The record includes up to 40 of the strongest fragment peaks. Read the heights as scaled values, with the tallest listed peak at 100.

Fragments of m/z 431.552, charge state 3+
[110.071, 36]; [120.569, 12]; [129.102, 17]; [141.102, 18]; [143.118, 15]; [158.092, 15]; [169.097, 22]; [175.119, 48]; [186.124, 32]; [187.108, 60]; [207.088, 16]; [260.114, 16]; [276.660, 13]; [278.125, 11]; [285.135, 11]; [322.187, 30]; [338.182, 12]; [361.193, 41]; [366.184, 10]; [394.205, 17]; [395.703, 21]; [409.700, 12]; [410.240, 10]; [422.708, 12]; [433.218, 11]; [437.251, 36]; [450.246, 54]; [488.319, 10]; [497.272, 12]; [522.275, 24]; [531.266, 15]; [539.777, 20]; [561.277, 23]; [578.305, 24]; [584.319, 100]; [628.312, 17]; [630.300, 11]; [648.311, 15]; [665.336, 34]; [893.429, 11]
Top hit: DVK(+57.02)PMSQQFR (confidence 0.80) / (+57.02)-DVKPMSQQFR (confidence 0.05)
The doubt is over which residue is modified.
From protein: Zinc finger protein sdc-3 (sdc-3, P34706)
Protein's organism: Caenorhabditis elegans
Precursor neutral mass: 1291.634 Da
Annotated peaks for the leading candidate:
y(1)-NH3 158.092
y(1) 175.119
a(2) 187.108
y(2) 322.187
y(3)-NH3 433.218
y(3) 450.246
b(4) 497.272
y(8)-NH3²⁺ 531.266
y(8)²⁺ 539.777
y(4)-NH3 561.277
y(4) 578.305
b(5) 628.312
y(5)-NH3 648.311
y(5) 665.336
y(7) 893.429

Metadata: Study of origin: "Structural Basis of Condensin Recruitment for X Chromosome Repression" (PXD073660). Species: Caenorhabditis elegans. Sample details: treatment: BS3 cross-linking; dose: 0.5 mM BS3; extract: in-gel trypsin digest of cross-linked bands. Proteins were proteolysed with trypsin. Mass spectrometer used: Orbitrap Ascend.